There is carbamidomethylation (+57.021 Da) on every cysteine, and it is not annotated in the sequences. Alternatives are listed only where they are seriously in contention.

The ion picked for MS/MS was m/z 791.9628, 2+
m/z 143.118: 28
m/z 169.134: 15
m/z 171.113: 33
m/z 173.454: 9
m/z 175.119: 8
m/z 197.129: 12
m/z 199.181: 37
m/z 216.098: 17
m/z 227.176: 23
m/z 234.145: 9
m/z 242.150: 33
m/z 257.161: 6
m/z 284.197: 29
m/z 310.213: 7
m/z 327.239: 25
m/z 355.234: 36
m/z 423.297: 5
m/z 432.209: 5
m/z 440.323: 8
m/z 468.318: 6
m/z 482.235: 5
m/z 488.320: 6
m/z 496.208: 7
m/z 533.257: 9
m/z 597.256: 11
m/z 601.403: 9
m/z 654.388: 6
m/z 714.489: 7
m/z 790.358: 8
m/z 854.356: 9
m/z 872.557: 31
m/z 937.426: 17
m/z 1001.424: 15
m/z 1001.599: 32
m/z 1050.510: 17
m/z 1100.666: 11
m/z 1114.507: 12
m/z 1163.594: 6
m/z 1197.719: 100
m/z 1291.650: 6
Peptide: AVSQPVEGTILTVIR
Est. probability: 0.99
PTMs: none
Molecular formula: C70H123N19O22
Monoisotopic mass: 1581.9090 Da
Precursor error: +1.3 ppm
Intensity explained: 47%
Bond coverage: 9 of 14
Protein: DAK2 domain fusion protein YloV (degV, D5REZ9)
Protein positions: 127-141
Taxon: Fusobacterium nucleatum
Observed mass: 1581.911 Da
Residues whose order the peaks leave open: A1-V2, S3-Q4, G8-T9, T12-I14
Interpreted peaks: a2 143.118, internal PV-CO 169.134, b2 171.113, y1 175.119, internal PV 197.129, internal SQ 216.098, y4 488.320, y5 601.403, y12-H2O^2 654.388, y6 714.489, y8 872.557, y9 1001.599, y10 1100.666, y11 1197.719
Probably mixed in: ILGAILFEQTM[Oxidation]DSK/2 at m/z 791.41, with b2 227.176, y2 234.145, b3 284.197, b4 355.234, b5 468.318, y4 496.208, y5 597.256, y7 854.356, y8 1001.424, y9 1114.507

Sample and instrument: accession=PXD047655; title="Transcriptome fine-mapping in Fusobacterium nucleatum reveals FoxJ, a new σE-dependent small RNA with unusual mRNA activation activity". Origin (species): Fusobacterium nucleatum subsp. nucleatum ATCC 23726. Conditions of this sample: strain: ATCC 23726; material: cells; genome: NZ_CP028109.1. Proteins were subjected to digestion with trypsin. MS2 spectra: HCD, acquired on Orbitrap Fusion.